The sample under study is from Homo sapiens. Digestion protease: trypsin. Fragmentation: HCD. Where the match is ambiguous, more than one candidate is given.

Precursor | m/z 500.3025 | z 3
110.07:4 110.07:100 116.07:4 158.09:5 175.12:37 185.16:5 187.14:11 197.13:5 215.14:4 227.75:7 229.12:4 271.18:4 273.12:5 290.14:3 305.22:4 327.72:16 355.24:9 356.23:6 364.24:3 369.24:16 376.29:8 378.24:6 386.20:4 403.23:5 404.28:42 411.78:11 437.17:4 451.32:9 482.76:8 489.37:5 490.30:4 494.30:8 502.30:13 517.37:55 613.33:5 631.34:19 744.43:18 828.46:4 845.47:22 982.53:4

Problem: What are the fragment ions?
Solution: 175.12 y1, 290.14 y2, 403.23 y3, 502.30 y4, 631.34 y5, 744.43 y6, 845.47 y7, 982.53 y8, 404.28 b1, 517.37 b2, 327.72 b3++, 378.24 b4++, 158.09 y1-NH3, 273.12 y2-NH3, 386.20 y3-NH3, 613.33 y5-H2O, 482.76 y8-H2O++, 369.24 b4-H2O++, 490.30 b6-H2O++, 376.29 a1, 489.37 a2, 494.30 p-H2O+++, 187.14 internal-TL-CO, 197.13 internal-TL-H2O, 215.14 internal-TL, 229.12 internal-EV, 110.07 immonium H, 305.22 cleaved tag

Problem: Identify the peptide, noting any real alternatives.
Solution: (tmtpro)-VLHTLEVLDR - firm